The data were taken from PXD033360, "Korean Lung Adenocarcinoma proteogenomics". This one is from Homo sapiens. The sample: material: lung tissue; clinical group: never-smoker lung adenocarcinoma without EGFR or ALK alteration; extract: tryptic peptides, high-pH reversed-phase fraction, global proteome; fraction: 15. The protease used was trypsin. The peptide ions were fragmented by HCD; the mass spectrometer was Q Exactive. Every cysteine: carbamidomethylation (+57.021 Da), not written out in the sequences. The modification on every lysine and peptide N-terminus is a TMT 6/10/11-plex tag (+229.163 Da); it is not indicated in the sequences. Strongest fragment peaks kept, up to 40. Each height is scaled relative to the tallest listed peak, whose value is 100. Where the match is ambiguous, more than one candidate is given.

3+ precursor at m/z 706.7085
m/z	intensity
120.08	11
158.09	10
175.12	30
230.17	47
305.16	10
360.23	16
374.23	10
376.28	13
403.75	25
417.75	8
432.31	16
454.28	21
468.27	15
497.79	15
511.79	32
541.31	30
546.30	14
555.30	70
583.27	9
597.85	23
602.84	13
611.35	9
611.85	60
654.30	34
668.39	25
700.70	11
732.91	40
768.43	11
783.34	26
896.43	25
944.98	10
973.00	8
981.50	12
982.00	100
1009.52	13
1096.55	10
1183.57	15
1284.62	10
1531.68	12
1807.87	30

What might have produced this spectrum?
* KCSTSSLLEACTFR (high, 99%)

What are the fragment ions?
120.08 -> imm(F); 158.09 -> y1-NH3; 175.12 -> y1; 230.17 -> whole tag; 305.16 -> y2-NH3; 374.23 -> b2++; 417.75 -> b3++; 468.27 -> b4++; 511.79 -> b5++; 546.30 -> b6-H2O++; 555.30 -> b6++; 583.27 -> y4; 602.84 -> b7-H2O++; 611.85 -> b7++; 654.30 -> y5; 668.39 -> b8++; 700.70 -> prec-H2O+++; 732.91 -> b9++; 768.43 -> b10++; 783.34 -> y6; 896.43 -> y7; 1009.52 -> y8; 1096.55 -> y9; 1183.57 -> y10; 1284.62 -> y11; 1531.68 -> y13

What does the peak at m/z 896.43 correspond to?
At m/z 896.43: y7, corresponding to the last 7 residues (LEACTFR), charge 1+.

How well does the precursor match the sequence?
Error in ppm: +1.0 (calculated m/z 706.7078).